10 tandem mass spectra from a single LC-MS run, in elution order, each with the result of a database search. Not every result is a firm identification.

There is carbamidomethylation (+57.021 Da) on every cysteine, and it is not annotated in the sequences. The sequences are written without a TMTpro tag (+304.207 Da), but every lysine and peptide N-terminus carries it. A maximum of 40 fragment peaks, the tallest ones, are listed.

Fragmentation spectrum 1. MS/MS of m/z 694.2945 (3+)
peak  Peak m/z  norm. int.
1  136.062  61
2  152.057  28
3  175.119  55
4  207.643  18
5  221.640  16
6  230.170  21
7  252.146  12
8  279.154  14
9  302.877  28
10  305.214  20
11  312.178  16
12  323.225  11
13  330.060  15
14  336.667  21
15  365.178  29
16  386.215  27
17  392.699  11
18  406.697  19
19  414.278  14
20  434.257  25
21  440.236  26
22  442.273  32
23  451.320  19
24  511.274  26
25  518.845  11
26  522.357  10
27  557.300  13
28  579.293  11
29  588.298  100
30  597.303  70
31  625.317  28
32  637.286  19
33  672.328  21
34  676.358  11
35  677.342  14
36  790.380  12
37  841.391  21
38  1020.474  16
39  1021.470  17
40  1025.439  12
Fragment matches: 175.119: y1; 221.640: b1^2; 279.154: b2^2; 305.214: tag ion; 312.178: y2; 336.667: b3^2; 365.178: b4^2; 406.697: b5-98^2; 414.278: a1; 440.236: y4; 442.273: b1; 511.274: y5; 557.300: b2; 625.317: y6; 672.328: b3; 841.391: y8; 1025.439: y10-18
Candidate sequences: {"HDDGT(+79.97)QSDSENAGAHR": "uncertain", "HDDGTQS(+79.97)DSENAGAHR": "outside chance"}
Positional isomers that this scan does not fully resolve.
From protein: Centrosomal protein of 170 kDa (Cep170, Q6A065)

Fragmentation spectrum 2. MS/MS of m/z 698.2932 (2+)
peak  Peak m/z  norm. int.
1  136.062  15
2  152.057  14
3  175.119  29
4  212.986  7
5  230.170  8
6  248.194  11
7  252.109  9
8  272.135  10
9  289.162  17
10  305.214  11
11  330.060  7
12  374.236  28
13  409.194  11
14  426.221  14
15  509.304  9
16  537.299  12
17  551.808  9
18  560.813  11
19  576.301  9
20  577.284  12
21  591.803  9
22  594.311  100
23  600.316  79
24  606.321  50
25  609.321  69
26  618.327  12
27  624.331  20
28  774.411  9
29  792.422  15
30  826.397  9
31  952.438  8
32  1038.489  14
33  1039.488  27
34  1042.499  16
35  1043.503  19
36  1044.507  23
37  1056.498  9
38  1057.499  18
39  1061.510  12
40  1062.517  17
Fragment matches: 175.119: y1; 272.135: y2-17; 289.162: y2; 305.214: tag ion; 409.194: y3-17; 426.221: y3; 537.299: b2-98; 577.284: y5-17; 594.311: y5; 826.397: y7-98
Candidate sequences: {"S(+79.97)YS(+79.97)PAHNR": "secure"}
Chemical formula: C47[13C]7H85N15[15N]2O22P2
From protein: Thyroid hormone receptor-associated protein 3 (Thrap3, Q569Z6)

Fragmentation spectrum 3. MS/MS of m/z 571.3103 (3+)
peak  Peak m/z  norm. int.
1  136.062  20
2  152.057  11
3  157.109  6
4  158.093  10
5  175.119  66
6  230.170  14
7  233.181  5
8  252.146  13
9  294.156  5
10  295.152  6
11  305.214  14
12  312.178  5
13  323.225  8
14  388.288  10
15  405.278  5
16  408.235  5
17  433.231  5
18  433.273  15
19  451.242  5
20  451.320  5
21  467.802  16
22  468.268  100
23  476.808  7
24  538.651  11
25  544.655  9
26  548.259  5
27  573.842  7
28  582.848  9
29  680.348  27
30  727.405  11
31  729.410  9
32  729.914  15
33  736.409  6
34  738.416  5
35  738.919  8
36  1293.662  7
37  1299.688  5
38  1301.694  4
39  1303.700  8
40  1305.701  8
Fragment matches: 157.109: y1-18; 158.093: y1-17; 175.119: y1; 294.156: int(GVH); 295.152: y2-17; 305.214: tag ion; 312.178: y2; 405.278: a1; 433.273: b1; 451.242: y4-17; 467.802: b3-98^2; 468.268: y4; 538.651: p-98^3; 573.842: b5-98^2; 680.348: y6
Candidate sequences: {"QKS(+79.97)PDGVHR": "secure"}
Chemical formula: C58[13C]14H121N18[15N]4O23P
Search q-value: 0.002

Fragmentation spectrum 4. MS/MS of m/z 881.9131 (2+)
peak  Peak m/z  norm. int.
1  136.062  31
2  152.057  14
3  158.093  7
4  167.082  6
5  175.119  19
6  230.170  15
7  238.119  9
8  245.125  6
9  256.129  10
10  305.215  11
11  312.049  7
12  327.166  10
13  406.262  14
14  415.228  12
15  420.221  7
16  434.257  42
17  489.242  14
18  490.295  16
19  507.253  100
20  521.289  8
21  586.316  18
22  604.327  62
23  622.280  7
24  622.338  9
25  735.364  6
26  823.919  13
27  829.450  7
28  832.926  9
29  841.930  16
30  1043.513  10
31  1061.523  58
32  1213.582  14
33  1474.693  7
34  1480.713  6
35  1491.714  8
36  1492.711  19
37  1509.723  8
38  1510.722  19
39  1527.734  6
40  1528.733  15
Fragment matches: 158.093: y1-17; 175.119: y1; 245.125: y2-17; 305.215: tag ion; 327.166: int(PQT); 406.262: a1; 420.221: y4; 434.257: b1; 489.242: y5-18; 507.253: y5; 521.289: b2; 604.327: b3-98; 622.280: y6; 735.364: y7; 832.926: p-98^2; 1043.513: y10-18; 1061.523: y10
Candidate sequences: {"EST(+79.97)PQTLDSSASR": "probable"}
Chemical formula: C62[13C]7H117N18[15N]2O31P
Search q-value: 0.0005
From protein: Proliferation marker protein Ki-67 (Mki67, E9PVX6)

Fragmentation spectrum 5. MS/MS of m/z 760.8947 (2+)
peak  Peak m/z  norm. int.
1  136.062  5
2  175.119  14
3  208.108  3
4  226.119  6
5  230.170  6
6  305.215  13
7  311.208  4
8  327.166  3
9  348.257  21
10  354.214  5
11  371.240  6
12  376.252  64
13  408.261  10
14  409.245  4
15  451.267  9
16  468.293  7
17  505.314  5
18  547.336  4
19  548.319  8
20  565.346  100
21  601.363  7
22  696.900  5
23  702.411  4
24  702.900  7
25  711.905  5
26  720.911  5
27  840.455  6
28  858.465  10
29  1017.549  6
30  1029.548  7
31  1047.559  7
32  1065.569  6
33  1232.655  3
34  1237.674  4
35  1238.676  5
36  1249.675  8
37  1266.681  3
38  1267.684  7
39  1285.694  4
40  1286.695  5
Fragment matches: 175.119: y1; 226.119: int(PQ); 305.215: tag ion; 327.166: int(PQT); 348.257: a1; 354.214: y3-17; 371.240: y3; 376.252: b1; 451.267: y4-17; 468.293: y4; 548.319: y5-17; 565.346: y5; 601.363: b3; 702.411: b4; 711.905: p-98^2; 858.465: b6-98; 1047.559: y10-98
Candidate sequences: {"APQTSS(+79.97)PPPVR": "probable", "APQTS(+79.97)SPPPVR": "outside chance"}
Positional isomers that this scan does not fully resolve.
Chemical formula: C57[13C]7H107N16[15N]2O22P
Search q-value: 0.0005
From protein: Serine/arginine repetitive matrix protein 1 (Srrm1, Q52KI8)

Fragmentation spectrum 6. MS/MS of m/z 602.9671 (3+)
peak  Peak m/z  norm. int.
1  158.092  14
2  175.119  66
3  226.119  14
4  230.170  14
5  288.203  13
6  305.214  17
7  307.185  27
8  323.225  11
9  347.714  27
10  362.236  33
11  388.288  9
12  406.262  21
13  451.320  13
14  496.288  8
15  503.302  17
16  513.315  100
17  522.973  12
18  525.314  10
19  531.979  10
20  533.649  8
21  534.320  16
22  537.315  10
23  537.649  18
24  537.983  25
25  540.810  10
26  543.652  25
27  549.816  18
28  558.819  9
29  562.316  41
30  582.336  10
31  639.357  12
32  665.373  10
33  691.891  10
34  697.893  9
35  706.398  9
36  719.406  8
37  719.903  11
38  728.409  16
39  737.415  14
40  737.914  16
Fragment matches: 158.092: y1-17; 175.119: y1; 288.203: y2; 305.214: tag ion; 406.262: b1; 496.288: y4-17; 513.315: y4; 525.314: y9-98^2; 562.316: b3-98; 582.336: y5-98
Candidate sequences: {"TSS(+79.97)PLRTS(+79.97)PQLR": "probable", "TS(+79.97)SPLRTS(+79.97)PQLR": "outside chance"}
Positional isomers that this scan does not fully resolve.
Chemical formula: C64[13C]7H126N20[15N]2O28P2

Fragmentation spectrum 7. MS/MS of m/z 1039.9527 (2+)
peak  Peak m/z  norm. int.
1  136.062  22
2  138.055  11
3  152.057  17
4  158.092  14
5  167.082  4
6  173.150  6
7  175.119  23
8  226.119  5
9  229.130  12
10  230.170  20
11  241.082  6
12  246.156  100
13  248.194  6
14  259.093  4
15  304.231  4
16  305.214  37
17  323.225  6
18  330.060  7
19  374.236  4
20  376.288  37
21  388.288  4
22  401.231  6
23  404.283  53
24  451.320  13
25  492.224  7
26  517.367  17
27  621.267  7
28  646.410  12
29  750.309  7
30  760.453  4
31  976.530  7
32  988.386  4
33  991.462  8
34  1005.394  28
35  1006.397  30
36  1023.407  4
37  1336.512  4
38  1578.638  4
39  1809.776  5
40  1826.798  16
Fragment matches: 158.092: y1-17; 175.119: y1; 229.130: y2-17; 241.082: int(EE-18); 246.156: y2; 259.093: int(EE); 305.214: tag ion; 376.288: a1; 404.283: b1; 492.224: y4; 517.367: b2; 621.267: y5; 646.410: b3; 750.309: y6; 760.453: b4; 976.530: b6; 1005.394: y9-98; 1006.397: y9-98+i
Candidate sequences: {"VIENTDGS(+79.97)EEEMDAR": "probable", "VIENT(+79.97)DGSEEEMDAR": "outside chance"}
Positional isomers that this scan does not fully resolve.
Chemical formula: C74[13C]7H133N20[15N]2O37PS
From protein: Myosin-11 (Myh11, O08638)

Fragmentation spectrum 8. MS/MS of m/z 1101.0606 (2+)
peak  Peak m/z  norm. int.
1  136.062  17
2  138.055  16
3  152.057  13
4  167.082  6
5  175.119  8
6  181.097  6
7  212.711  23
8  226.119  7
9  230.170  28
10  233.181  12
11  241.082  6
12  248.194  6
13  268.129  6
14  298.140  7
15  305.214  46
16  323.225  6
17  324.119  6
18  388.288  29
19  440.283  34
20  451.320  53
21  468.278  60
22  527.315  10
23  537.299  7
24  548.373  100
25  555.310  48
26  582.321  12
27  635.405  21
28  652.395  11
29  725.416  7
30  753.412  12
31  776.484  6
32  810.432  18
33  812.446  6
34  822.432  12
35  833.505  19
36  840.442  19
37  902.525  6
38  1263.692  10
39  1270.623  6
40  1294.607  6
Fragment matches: 305.214: tag ion; 440.283: a1; 451.320: y1; 468.278: b1; 527.315: a2; 537.299: b2-18; 548.373: y2; 555.310: b2; 635.405: y3; 725.416: a4; 753.412: b4; 812.446: a5; 822.432: b5-18; 833.505: y5; 840.442: b5; 902.525: y6-98; 1263.692: y9-98; 1270.623: b9-98
Candidate sequences: {"YSPTSPTYS(+79.97)PTSPK": "probable"}
Chemical formula: C84[13C]14H152N17[15N]4O33P
From protein: DNA-directed RNA polymerase II subunit RPB1 (Polr2a, P08775)

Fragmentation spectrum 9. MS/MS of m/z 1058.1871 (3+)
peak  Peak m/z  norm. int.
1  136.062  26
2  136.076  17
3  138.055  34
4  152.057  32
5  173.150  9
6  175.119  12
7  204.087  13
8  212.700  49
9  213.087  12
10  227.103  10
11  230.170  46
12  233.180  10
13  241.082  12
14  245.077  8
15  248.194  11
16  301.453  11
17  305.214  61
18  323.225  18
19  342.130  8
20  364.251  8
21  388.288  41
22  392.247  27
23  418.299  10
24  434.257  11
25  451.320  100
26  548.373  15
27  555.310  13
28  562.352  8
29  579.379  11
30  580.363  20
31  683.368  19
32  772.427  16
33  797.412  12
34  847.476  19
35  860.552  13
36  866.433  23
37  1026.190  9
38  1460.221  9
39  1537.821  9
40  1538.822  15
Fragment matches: 136.076: imm. Y; 305.214: tag ion; 364.251: a1; 392.247: b1; 451.320: y1; 555.310: b2; 562.352: y2-18; 580.363: y2; 683.368: b3; 797.412: b4; 847.476: y12^2; 866.433: b5-98
Candidate sequences: {"SYQNS(+79.97)PSSEDGIRPLPEYSTEK": "favoured"}

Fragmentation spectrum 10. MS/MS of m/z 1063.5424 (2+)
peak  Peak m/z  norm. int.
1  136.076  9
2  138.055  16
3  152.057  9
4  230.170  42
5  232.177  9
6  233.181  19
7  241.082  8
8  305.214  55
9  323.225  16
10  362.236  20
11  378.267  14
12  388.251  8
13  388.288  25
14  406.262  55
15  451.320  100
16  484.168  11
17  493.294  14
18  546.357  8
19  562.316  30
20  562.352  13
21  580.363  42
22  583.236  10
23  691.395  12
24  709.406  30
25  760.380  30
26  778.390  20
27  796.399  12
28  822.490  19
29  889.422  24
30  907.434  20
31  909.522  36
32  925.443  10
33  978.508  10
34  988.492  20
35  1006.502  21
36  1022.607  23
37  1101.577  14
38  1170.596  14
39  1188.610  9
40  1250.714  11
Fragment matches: 305.214: tag ion; 378.267: a1; 406.262: b1; 451.320: y1; 493.294: b2; 562.316: b3-98; 562.352: y2-18; 580.363: y2; 691.395: y3-18; 709.406: y3; 778.390: b5-98; 822.490: y4; 907.434: b6-98; 909.522: y5; 1006.502: b7-98; 1022.607: y6; 1250.714: y8
Candidate sequences: {"TSS(+79.97)TDEVLSLEEK": "probable", "TSST(+79.97)DEVLSLEEK": "outside chance"}
Positional isomers that this scan does not fully resolve.
Chemical formula: C75[13C]14H151N16[15N]4O36P
From protein: Isoform E47 of Transcription factor E2-alpha (Tcf3, P15806-2)

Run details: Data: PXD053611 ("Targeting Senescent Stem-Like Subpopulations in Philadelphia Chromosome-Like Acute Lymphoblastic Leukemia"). This one is from Mus musculus. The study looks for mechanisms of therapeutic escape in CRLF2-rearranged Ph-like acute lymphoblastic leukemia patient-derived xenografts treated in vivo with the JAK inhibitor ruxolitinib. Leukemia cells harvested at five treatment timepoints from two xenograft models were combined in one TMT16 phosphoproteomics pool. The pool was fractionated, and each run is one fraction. The sample: run type: fraction series; material: leukemia cells from xenograft; health: CRLF2-rearranged Ph-like B-cell acute lymphoblastic leukemia; treatment: ruxolitinib in vivo; extract: TiO2 phosphopeptide enrichment; mixed channels: ruxolitinib 0, 3, 7, 28, 56 days in two xenograft models; fraction: 7. Protein cleavage by trypsin. For these measurements the instrument was Q Exactive HF and fragmentation was done by HCD.